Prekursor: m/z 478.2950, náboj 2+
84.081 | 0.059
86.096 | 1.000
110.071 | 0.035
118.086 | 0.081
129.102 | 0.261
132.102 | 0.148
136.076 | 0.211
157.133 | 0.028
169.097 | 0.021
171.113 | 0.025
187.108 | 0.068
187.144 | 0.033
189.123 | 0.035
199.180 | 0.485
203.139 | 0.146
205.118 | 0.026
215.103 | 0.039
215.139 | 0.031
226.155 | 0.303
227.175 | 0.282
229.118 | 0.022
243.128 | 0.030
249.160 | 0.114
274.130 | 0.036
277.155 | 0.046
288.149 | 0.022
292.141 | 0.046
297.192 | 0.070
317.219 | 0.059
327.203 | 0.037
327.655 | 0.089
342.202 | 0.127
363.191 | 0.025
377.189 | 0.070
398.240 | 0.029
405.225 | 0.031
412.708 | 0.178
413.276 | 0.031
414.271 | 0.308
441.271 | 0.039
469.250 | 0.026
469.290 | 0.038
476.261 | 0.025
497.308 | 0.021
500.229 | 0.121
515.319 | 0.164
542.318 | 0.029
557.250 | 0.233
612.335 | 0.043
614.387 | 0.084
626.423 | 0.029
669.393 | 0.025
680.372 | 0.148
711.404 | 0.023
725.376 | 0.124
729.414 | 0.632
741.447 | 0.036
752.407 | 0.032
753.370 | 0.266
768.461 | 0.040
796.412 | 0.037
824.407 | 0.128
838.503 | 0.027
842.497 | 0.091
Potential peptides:
- LLDVTPKAV, 0.99
Modifications: none; Precursor mass error: +0.5 ppm; Explained intensity: 60%; Bond coverage: 8 of 8; Order not fixed by the main ion series: none
Matched peaks:
118.086: y(1)
189.123: y(2)
317.219: y(3)
414.271: y(4)
515.319: y(5)
614.387: y(6)
729.414: y(7)
842.497: y(8)
227.175: b(2)
342.202: b(3)
441.271: b(4)
542.318: b(5)
838.503: b(8)
171.113: y(2)-H2O
497.308: y(5)-H2O
249.160: y(5)-H2O++
711.404: y(7)-H2O
199.180: a(2)
413.276: a(4)
469.290: p-H2O++
187.108: internal DV-CO
215.103: internal DV
226.155: internal PK
229.118: internal LD
297.192: internal PKA
327.203: internal TPK
398.240: internal TPKA
84.081: imm(K-NH3)
86.096: imm(L/I)

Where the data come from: Sampled organism(s): Homo sapiens. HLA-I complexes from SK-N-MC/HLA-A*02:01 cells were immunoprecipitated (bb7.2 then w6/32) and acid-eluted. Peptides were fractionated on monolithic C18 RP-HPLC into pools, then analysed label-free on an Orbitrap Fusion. Recorded for this sample: run type: fraction series; strain: SK-N-MC expressing HLA-A*02:01; material: cells; health: Ewing sarcoma; treatment: interferon gamma; dose: 100 IU/mL; time: 24 h; extract: HLA class I peptides (bb7.2 immunoprecipitation); fraction: 8. The peptides went into the measurement without being digested by a protease. Acquisition: HCD on Orbitrap Fusion.